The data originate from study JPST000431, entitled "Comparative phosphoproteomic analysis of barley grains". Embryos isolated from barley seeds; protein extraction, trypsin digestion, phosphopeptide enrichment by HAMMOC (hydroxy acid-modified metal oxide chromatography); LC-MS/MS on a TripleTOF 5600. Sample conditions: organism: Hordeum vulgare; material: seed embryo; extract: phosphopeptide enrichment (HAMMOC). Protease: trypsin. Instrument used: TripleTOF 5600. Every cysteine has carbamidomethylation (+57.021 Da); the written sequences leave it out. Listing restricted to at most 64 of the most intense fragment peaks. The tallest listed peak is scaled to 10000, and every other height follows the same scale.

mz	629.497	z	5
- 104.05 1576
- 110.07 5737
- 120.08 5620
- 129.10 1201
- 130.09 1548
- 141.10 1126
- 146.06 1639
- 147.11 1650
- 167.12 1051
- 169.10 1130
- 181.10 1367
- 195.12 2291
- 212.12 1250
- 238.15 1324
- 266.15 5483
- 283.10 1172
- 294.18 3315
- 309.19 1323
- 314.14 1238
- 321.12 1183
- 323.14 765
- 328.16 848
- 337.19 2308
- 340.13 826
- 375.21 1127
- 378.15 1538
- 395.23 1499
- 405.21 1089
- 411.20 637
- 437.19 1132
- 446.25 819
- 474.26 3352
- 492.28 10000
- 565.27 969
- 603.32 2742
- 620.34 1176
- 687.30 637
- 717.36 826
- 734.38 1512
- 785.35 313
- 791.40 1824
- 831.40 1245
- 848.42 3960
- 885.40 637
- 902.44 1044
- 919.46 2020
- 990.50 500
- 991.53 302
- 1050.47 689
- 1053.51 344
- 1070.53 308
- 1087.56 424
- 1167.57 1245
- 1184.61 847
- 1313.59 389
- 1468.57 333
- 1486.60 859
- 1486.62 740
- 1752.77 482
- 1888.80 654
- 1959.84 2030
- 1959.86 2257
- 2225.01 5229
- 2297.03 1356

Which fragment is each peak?
y4 492.28; immonium H 110.07; immonium F 120.08; b21 2225.01; y8 848.42; y2 294.18; y5-NH3 603.32; internal-APPA 337.19; b18 1959.86; y9 919.46; y7 791.40; y1 147.11; a1 146.06; immonium M 104.05; y1-NH3 130.09; b3 378.15; y6 734.38; y3 395.23; y8-NH3 831.40; y12-NH3 1167.57; y1-H2O 129.10; b2 321.12; y5 620.34; internal-HGQN 437.19; y9-NH3 902.44; y12 1184.61; y6-NH3 717.36; internal-HGQ 323.14; b13 1486.62; b17 1888.80; y10 990.50; y11 1087.56; y11-NH3 1070.53

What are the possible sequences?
{"[Acetyl]-MFGFGHHGHHGQNPPAHAPPAAGGNQPTFK": "high"}

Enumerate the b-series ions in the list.
b2, b3, b13, b17, b18 and b21.